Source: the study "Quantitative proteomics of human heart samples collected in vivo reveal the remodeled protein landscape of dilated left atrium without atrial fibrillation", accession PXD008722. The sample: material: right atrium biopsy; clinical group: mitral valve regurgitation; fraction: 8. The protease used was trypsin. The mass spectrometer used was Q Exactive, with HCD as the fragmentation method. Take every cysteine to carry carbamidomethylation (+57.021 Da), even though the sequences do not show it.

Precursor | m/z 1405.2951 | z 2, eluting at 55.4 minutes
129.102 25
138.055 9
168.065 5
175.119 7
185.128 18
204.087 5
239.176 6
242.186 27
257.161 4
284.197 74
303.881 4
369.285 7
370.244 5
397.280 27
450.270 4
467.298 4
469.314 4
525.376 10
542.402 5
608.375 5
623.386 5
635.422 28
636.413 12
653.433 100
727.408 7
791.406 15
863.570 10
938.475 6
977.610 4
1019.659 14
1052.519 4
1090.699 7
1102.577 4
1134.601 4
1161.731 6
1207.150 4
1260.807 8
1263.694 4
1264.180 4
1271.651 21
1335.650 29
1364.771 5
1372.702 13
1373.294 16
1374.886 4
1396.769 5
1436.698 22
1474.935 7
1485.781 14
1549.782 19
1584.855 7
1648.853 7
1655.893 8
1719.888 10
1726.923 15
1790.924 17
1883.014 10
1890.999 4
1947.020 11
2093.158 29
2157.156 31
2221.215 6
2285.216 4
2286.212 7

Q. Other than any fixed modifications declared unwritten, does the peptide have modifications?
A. Yes. Mods: oxidation on M23.

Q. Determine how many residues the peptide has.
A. Residues: 26.

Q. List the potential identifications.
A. ALVLKQPIGVAAVITPWNFPSAM[Oxidation]ITR
Reliability: 0.99

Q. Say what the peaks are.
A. 175.119 y(1) | 185.128 b(2) | 242.186 internal-LK | 257.161 internal-KQ | 284.197 b(3) | 369.285 a(4) | 370.244 internal-LKQ | 397.280 b(4) | 467.298 internal-LKQP | 469.314 internal-VLKQ | 525.376 b(5) | 635.422 b(6)-H2O | 636.413 b(6)-NH3 | 653.433 b(6) | 727.408 y(7)-CH4SO | 791.406 y(7) | 863.570 b(8) | 938.475 y(8) | 1019.659 b(10) | 1052.519 y(9) | 1090.699 b(11) | 1134.601 y(21)-NH3++ | 1161.731 b(12) | 1207.150 y(22)++ | 1260.807 b(13) | 1263.694 y(23)++ | 1271.651 y(11)-CH4SO | 1335.650 y(11) | 1372.702 y(12)-CH4SO | 1373.294 parent-CH4SO++ | 1396.769 parent-NH3++ | 1436.698 y(12) | 1474.935 b(15) | 1485.781 y(13)-CH4SO | 1549.782 y(13) | 1584.855 y(14)-CH4SO | 1648.853 y(14) | 1655.893 y(15)-CH4SO | 1719.888 y(15) | 1726.923 y(16)-CH4SO | 1790.924 y(16) | 1883.014 y(18)-CH4SO | 1947.020 y(18) | 2093.158 y(20)-CH4SO | 2157.156 y(20) | 2221.215 y(21)-CH4SO | 2285.216 y(21) | 2286.212 y(21) iso1

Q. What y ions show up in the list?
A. y1, y7, y8, y9, y11, y12, y13, y14, y15, y16, y18, y20, y21, y22 and y23.

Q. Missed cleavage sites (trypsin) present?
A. 1 (after K5).

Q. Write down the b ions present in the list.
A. b2, b3, b4, b5, b6, b8, b10, b11, b12, b13 and b15.

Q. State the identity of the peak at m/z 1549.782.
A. m/z 1549.782: y(13), the last 13 residues (ITPWNFPSAMITR), charge 1+.